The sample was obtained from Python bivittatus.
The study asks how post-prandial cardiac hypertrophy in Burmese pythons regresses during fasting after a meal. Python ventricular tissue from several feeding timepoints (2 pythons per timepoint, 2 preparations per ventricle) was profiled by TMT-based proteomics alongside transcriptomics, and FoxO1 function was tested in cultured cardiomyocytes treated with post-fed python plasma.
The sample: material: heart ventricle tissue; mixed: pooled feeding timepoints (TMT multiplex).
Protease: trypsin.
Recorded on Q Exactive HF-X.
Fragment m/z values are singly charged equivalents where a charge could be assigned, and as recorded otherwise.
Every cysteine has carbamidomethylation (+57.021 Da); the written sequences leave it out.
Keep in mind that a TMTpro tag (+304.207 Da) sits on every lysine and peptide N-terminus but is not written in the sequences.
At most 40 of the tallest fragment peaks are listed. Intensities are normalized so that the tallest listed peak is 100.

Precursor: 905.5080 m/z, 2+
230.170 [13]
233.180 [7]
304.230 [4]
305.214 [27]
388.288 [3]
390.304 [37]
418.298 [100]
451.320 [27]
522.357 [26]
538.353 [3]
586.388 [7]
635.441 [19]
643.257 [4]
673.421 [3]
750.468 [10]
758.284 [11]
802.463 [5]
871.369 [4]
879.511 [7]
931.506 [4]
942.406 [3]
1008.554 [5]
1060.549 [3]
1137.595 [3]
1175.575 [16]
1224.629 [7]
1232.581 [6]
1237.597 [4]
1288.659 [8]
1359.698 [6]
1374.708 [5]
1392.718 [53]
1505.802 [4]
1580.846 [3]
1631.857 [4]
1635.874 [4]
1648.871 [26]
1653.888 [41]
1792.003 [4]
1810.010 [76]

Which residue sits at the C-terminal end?
It is lysine (K).

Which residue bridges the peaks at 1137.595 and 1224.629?
The spacing of 87.034 matches serine (S), whose residue mass is 87.032.

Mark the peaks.
305.214 whole tag, 390.304 a1, 418.298 b1, 451.320 y1, 522.357 y2, 586.388 b3, 635.441 y3, 643.257 int PASEEE, 673.421 b4, 750.468 y4, 802.463 b5, 879.511 y5, 931.506 b6, 1008.554 y6, 1060.549 b7, 1137.595 y7, 1175.575 b8, 1224.629 y8, 1288.659 b9, 1359.698 b10, 1374.708 y10-H2O, 1392.718 y10, 1810.010 precursor

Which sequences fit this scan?
* LPASEEEDIAK | 99%

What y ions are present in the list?
y1, y2, y3, y4, y5, y6, y7, y8 and y10.

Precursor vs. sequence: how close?
-0.1 ppm, based on a calculated m/z of 905.5081.

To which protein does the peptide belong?
Small ribosomal subunit protein mS27 (MRPS27, A0A9F2KVJ3), residues 356 to 366.

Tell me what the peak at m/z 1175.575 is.
mz=1175.575; ion=b8; description=the first 8 residues (LPASEEED), charge 1+